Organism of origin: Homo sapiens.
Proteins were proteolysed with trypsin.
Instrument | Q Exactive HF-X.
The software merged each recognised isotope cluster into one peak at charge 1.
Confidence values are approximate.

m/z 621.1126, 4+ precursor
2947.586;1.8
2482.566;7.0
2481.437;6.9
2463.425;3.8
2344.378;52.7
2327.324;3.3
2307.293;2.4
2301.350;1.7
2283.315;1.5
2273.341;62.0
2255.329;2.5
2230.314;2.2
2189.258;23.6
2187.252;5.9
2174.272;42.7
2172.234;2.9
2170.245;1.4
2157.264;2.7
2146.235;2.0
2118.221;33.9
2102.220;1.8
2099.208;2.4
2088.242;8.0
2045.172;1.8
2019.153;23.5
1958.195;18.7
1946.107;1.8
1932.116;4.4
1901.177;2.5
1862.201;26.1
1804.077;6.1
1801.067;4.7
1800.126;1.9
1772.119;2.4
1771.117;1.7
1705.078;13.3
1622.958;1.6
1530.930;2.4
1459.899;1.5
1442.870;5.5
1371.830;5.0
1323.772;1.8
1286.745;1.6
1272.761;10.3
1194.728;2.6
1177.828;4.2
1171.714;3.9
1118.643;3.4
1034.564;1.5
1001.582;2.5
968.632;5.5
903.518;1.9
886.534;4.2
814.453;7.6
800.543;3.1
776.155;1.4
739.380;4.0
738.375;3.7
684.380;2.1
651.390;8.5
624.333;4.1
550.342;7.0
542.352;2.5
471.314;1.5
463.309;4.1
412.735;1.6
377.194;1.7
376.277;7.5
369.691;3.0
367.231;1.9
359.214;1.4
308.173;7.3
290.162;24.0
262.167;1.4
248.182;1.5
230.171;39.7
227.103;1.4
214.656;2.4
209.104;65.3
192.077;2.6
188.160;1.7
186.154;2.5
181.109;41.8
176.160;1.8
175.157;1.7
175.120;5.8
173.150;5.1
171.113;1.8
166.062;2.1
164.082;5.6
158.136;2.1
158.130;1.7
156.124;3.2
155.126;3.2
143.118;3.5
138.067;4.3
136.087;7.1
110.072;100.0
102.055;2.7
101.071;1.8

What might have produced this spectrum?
{"HAVSEGTK(tmt)AVTK(tmt)YTSSK(tmt)": 0.99}

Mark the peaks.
[(110.072, "Imm-H"), (209.104, "b2+"), (2273.341, "y15+"), (2344.378, "y16+"), (2174.272, "y14+"), (181.109, "a2+"), (230.171, "tag ion"), (290.162, "b3-H2O+"), (1958.195, "y12+"), (1272.761, "y7+"), (651.390, "y4+"), (814.453, "y5+"), (376.277, "y1+"), (308.173, "b3+"), (550.342, "y3+"), (2481.437, "precursor+"), (1442.870, "y9+"), (1371.830, "y8+"), (1932.116, "b14+"), (463.309, "y2+"), (1171.714, "y6+"), (143.118, "internal AV-CO"), (102.055, "Imm-E"), (1901.177, "y11+"), (2255.329, "y15-H2O+"), (1800.126, "y10+"), (171.113, "internal AV"), (377.194, "b4-H2O+")]

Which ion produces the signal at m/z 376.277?
Peak m/z 376.277 -> y1+: the last residue (K), charge 1+.

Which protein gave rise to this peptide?
Histone H2B type 3-B (H2BC26, Q8N257), residues 110 to 126; the same sequence is also encoded elsewhere (other genes: 12).